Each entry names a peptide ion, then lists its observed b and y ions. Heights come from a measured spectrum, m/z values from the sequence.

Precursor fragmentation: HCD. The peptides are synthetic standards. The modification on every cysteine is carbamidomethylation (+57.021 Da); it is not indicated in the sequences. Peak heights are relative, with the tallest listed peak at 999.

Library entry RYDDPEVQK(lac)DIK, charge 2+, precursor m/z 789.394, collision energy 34
147.113	205	y1
260.197	267	y2
320.172	18	b2
375.224	66	y3
388.664	5	b6++
435.199	161	b3
438.198	12	b7++
550.226	999	b4
575.340	111	y4
602.286	40	b9++
647.278	12	b5
659.799	13	b10++
703.398	56	y5
776.321	209	b6
802.467	48	y6
875.389	210	b7
931.509	11	y7
1003.448	246	b8
1028.562	325	y8
1143.589	42	y9
1203.564	46	b9
1258.616	8	y10
1318.591	519	b10
1421.679	8	y11
1431.675	57	b11

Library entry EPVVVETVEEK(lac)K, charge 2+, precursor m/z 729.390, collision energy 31
147.113	642	y1
227.103	158	b2
347.229	358	y2
403.219	171	y6++
476.271	20	y3
524.308	97	b5
566.808	148	y9++
605.314	213	y4
653.350	119	b6
664.869	17	y11++
704.383	385	y5
805.430	533	y6
934.473	999	y7
982.509	41	b9
1033.541	779	y8
1132.610	447	y9
1231.678	72	y10

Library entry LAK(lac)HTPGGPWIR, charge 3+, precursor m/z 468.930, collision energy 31
175.119	227	y1
185.128	166	b2
237.645	5	y3++
261.655	97	b4++
286.171	336	y4++
288.203	102	y2
312.179	89	b5++
314.682	99	y5++
343.193	2	y6++
360.706	4	b6++
385.245	114	b3
389.216	18	b7++
391.719	648	y7++
417.727	9	b8++
442.243	88	y8++
474.282	251	y3
510.772	119	y9++
522.303	177	b4
559.293	15	b10++
571.335	251	y4
610.830	169	y10++
615.835	4	b11++
623.351	222	b5
628.357	230	y5
646.349	364	y11++
685.378	548	y6
777.425	16	b7
782.431	999	y7
834.447	52	b8
883.478	227	y8
1020.537	100	y9
1117.579	10	b10

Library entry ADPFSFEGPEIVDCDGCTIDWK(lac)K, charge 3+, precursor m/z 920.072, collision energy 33
147.113	344	y1
187.071	107	b2
284.124	634	b3
347.229	999	y2
381.213	18	y5++
431.193	116	b4
518.225	176	b5
533.308	722	y3
648.335	938	y4
665.293	297	b6
735.305	15	y11++
761.419	356	y5
794.336	353	b7
851.357	174	b8
862.467	513	y6
1077.452	201	b10
1079.519	160	y8
1190.536	129	b11
1289.605	55	b12
1469.604	161	y11
1568.672	22	y12

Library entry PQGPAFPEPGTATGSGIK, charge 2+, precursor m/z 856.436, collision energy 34
147.113	111	y1
226.119	350	b2
283.140	215	b3
317.218	23	y3
404.250	30	y4
444.743	33	y10++
451.230	106	b5
461.272	73	y5
557.791	38	y12++
562.320	79	y6
598.298	198	b6
631.325	40	y13++
633.357	58	y7
743.880	23	y16++
791.426	32	y9
807.910	22	y17++
824.394	61	b8
888.479	744	y10
1017.521	76	y11
1114.574	999	y12
1261.642	144	y13
1429.732	56	y15
1486.754	198	y16

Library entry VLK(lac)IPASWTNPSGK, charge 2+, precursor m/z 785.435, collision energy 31
147.113	29	y1
204.134	13	y2
213.160	131	b2
291.166	4	y3
388.219	124	y4
413.276	999	b3
502.262	56	y5
522.759	31	y10++
526.360	40	b4
603.310	110	y6
640.356	6	b11++
679.359	9	y12++
789.389	38	y7
876.421	55	y8
947.458	23	y9
1044.511	708	y10
1157.595	121	y11
1357.711	38	y12

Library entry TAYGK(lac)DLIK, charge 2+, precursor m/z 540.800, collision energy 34
147.113	202	y1
173.092	434	b2
260.197	107	y2
297.150	6	b5++
336.155	17	b3
373.281	108	y3
454.758	152	y7++
488.308	136	y4
490.277	44	y8++
688.424	150	y5
708.320	13	b6
745.445	891	y6
821.404	19	b7
908.509	999	y7
979.546	134	y8

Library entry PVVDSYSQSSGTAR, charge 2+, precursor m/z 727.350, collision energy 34
175.119	118	y1
197.128	879	b2
246.156	21	y2
296.197	116	b3
347.204	19	y3
404.225	35	y4
411.224	148	b4
491.257	61	y5
498.256	39	b5
578.289	153	y6
661.319	19	b6
706.348	133	y7
793.380	473	y8
956.443	290	y9
1043.475	539	y10
1158.502	825	y11
1257.571	999	y12
1356.639	161	y13